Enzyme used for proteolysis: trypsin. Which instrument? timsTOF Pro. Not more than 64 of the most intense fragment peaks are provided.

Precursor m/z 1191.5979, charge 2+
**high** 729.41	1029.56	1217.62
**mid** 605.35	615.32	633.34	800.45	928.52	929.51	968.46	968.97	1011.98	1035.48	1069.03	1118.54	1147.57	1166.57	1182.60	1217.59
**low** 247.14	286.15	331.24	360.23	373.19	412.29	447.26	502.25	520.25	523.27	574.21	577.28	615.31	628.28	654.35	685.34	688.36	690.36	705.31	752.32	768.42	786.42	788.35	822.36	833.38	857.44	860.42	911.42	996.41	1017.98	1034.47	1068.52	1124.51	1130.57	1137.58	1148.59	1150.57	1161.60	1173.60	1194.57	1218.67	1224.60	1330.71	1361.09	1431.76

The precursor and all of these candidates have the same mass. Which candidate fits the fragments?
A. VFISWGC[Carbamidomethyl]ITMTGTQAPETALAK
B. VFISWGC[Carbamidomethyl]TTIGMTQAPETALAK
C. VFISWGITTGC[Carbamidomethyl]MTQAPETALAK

Answer: B (VFISWGC[Carbamidomethyl]TTIGMTQAPETALAK). Totals of matched b and y ions: 13 for A, 16 for B and 13 for C.

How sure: near certain, 99%
Assignments: {"b2": 247.14, "y3": 331.24, "b3": 360.23, "b4": 447.26, "b5-H2O": 615.32, "b5": 633.34, "b6": 690.36, "y7": 729.41, "y8": 800.45, "y9": 928.52, "y9 isotope": 929.51, "y18++": 968.46, "y19++": 1011.98, "y10": 1029.56, "b9-H2O": 1034.47, "y20++": 1068.52, "y20++ isotope": 1069.03, "b10-H2O": 1147.57, "p-H2O++": 1182.60, "y12": 1217.62, "y13": 1330.71, "y14": 1431.76}